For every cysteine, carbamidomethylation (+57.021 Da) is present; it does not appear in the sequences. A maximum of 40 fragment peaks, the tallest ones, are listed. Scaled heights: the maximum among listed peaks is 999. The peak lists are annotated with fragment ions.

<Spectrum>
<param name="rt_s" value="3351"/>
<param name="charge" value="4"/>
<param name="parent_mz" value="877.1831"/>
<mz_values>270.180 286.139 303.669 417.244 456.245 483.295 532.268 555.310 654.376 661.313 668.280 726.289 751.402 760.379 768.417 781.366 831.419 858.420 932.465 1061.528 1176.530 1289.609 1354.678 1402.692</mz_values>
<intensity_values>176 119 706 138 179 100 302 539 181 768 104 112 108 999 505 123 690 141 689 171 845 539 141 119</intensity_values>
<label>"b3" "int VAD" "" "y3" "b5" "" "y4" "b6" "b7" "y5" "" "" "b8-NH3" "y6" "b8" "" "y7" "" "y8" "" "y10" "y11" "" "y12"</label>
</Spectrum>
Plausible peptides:
  VAVADVVNPETQETLYESGTLLDETAVEDIER	90%
Chemical formula: C150H241N37O59 | Theoretical neutral mass: 3504.6995 Da | Precursor mass error: +1.1 ppm | Source protein: DNA-directed RNA polymerase subunit beta' (rpoC, A0A1B4LE25) | Position in protein: 848-879 | Precursor neutral mass: 3504.703 Da | Stretches of unproven order: V1-V3, A4-D5, P9-T20, D23-E24, I30-R32

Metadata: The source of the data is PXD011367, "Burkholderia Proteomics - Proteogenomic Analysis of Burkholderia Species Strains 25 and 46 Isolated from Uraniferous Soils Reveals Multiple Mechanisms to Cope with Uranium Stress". The specimen is from Burkholderia sp. H5.7(2011). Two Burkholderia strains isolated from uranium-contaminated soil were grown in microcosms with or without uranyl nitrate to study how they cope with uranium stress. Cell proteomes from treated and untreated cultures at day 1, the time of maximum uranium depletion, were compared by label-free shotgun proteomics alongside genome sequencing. Sample conditions: strain: SRS-46; genome: SAMN08567954; material: cells; treatment: uranyl nitrate; dose: 1000 µM uranium; time: 1 day; medium: 4 M medium with 0.04% yeast extract. Proteolytic enzyme: trypsin. The measurements were made on Q Exactive.